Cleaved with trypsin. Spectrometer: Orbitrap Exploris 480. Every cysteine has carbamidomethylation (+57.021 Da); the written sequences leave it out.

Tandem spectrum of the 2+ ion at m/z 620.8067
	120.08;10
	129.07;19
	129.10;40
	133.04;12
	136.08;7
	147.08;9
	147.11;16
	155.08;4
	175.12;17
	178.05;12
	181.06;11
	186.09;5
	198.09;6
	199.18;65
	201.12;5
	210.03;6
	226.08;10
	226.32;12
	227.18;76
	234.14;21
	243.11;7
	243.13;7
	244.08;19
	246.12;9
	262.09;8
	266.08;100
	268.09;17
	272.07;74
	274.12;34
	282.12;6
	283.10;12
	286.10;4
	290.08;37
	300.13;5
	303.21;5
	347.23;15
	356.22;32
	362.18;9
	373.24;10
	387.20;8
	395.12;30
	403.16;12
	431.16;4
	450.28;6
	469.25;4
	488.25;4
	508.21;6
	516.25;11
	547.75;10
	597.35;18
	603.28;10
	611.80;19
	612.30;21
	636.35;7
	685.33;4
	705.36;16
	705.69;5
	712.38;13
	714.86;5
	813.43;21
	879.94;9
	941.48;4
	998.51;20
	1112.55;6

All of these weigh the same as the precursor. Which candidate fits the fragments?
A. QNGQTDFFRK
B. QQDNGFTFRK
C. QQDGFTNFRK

A, sequence QNGQTDFFRK. Matching the b and y ions to the spectrum gives 12 for A, 5 for B and 5 for C.

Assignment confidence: very high
Annotated peaks: 129.10 [y1-H2O], 612.30 [precursor-NH3 2+], 813.43 [y6], 998.51 [y8], 611.80 [precursor-H2O 2+], 597.35 [y4], 147.11 [y1], 712.38 [y5], 283.10 [b3-NH3], 547.75 [b9 2+], 120.08 [imm F], 226.08 [b2-NH3], 243.11 [b2], 282.12 [b3-H2O], 450.28 [y3], 1112.55 [y9], 300.13 [b3], 303.21 [y2], 941.48 [y7]